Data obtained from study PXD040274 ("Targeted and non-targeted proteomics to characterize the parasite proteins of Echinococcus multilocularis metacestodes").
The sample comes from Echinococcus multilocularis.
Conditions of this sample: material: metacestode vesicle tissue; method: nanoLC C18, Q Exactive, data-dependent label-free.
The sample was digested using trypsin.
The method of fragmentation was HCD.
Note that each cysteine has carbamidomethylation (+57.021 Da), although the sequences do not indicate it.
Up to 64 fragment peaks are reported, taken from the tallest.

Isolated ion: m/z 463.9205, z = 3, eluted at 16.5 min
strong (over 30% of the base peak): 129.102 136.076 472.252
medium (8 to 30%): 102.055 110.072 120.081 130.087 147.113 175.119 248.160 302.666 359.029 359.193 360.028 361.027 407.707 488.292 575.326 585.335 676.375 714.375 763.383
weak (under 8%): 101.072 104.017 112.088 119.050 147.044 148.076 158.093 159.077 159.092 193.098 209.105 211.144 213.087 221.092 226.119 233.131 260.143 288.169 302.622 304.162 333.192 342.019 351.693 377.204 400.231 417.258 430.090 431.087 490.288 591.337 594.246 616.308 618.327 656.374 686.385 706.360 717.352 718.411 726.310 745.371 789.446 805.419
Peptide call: RLSDLETSANKR - very high
Elemental formula: C56H100N20O21
Calculated mass: 1388.7372 Da
Precursor mass error: +1.8 ppm
Bonds covered: 7 of 11
Source protein: Nonmuscle myosin II heavy chain (EmuJ_000250300, A0A087W258)
Position in protein: 884-895
Protein's organism: Echinococcus multilocularis
Peak labels: imm E at 102.06, imm R-NH3 at 112.09, y1-NH3 at 158.09, y1 at 175.12, y5^2 at 288.17, y3-NH3 at 400.23, y3 at 417.26, b4 at 472.25, y4 at 488.29, y5 at 575.33, b5 at 585.34, y6 at 676.38, a6 at 686.39, b6 at 714.38, y7 at 805.42
Likely co-fragmented peptide: YGDTIETK (2+, m/z 463.73): y1 at 147.11, b2 at 221.09, y2 at 248.16, y3 at 377.20, y4 at 490.29, y5 at 591.34, y6 at 706.36, y7 at 763.38